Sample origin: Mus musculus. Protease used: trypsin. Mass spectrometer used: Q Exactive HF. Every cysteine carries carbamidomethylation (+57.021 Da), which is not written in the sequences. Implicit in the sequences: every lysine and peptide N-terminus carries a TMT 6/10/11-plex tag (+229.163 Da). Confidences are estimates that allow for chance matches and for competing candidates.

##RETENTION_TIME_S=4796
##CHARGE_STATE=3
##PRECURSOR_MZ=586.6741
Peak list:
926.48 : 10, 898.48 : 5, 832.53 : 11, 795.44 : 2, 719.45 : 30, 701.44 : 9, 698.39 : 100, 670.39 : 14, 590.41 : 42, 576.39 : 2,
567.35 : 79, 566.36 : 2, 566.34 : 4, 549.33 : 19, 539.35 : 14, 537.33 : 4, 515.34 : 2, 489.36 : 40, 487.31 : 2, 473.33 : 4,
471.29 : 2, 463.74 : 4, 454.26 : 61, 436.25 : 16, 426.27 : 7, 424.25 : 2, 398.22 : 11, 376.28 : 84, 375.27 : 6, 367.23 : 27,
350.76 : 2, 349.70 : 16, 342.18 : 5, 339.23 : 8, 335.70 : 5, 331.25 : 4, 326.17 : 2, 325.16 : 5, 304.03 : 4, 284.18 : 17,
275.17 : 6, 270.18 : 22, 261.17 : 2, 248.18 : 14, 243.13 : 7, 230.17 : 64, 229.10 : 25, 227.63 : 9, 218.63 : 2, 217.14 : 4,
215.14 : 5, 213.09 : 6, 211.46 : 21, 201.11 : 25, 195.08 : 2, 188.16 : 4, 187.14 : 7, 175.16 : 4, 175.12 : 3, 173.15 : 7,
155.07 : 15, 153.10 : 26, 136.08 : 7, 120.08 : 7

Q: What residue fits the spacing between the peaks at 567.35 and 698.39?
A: A residue mass of 131.04, that of methionine (M), matches the observed gap of 131.04.

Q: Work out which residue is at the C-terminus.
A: Lysine (K).

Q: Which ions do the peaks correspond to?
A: 376.28 -> y1, 489.36 -> y2, 590.41 -> y3, 719.45 -> y4, 832.53 -> y5, 367.23 -> b1, 454.26 -> b2, 227.63 -> b2(2+), 567.35 -> b3, 284.18 -> b3(2+), 698.39 -> b4, 349.70 -> b4(2+), 795.44 -> b5, 398.22 -> b5(2+), 926.48 -> b6, 463.74 -> b6(2+), 701.44 -> y4-H2O, 436.25 -> b2-H2O, 218.63 -> b2-H2O(2+), 549.33 -> b3-H2O, 275.17 -> b3-H2O(2+), 339.23 -> a1, 426.27 -> a2, 539.35 -> a3, 670.39 -> a4, 898.48 -> a6, 187.14 -> internal TL-CO, 201.11 -> internal MP-CO, 215.14 -> internal TL, 229.10 -> internal MP, 243.13 -> internal LE, 342.18 -> internal LMP, 230.17 -> cleaved tag

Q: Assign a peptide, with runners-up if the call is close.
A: HSLMPMLETLK, probability 99%

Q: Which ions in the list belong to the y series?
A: y1, y2, y3, y4 and y5.